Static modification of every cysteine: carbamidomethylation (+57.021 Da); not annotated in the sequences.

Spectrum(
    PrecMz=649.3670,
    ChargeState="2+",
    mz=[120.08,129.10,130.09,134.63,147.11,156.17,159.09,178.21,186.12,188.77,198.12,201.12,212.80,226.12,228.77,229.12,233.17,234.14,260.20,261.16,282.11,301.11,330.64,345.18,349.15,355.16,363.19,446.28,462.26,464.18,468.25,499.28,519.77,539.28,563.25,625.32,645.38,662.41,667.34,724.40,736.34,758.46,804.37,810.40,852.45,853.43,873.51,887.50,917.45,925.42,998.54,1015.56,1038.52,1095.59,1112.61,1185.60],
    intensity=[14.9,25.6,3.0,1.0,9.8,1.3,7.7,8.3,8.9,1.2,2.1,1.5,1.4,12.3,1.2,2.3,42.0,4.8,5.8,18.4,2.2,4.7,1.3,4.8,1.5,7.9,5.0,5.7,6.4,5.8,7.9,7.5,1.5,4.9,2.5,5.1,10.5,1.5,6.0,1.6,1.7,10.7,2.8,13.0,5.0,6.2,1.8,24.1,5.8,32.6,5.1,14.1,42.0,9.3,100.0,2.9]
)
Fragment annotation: y1-H2O+ (129.10); y1-NH3+ (130.09); y1+ (147.11); imm. W (159.09); b2+ (186.12); internal PQ-CO (198.12); internal PQ (226.12); y2+ (260.20); internal PQE (355.16); y3+ (446.28); internal PQEI (468.25); y8-H2O++ (499.28); b9++ (519.77); internal PQEIA (539.28); y5+ (645.38); internal PQEIAQ (667.34); b7+ (724.40); y6+ (758.46); b8+ (852.45); y7+ (887.50); y8-NH3+ (998.54); y8+ (1015.56); y9-NH3+ (1095.59); y9+ (1112.61)
Top hit: GKPQEIAQWIK (very strong)
Bonds covered: 9 of 10
Protein: 5'-3' exoribonuclease 1 (LOC113502334, A0A7E5WHN5)
Protein's organism: Trichoplusia ni
Observed mass: 1296.719 Da

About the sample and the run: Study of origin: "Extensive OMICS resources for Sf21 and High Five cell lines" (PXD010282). Organisms in this study: Spodoptera frugiperda and Trichoplusia ni. Recorded for this sample: strain: High Five; material: cells; extract: tryptic peptides, high pH reversed-phase prefractionated; method: MaxQuant Andromeda peak list, HCD FTMS. Cleaved with trypsin. The software merged each recognised isotope cluster into one peak at charge 1.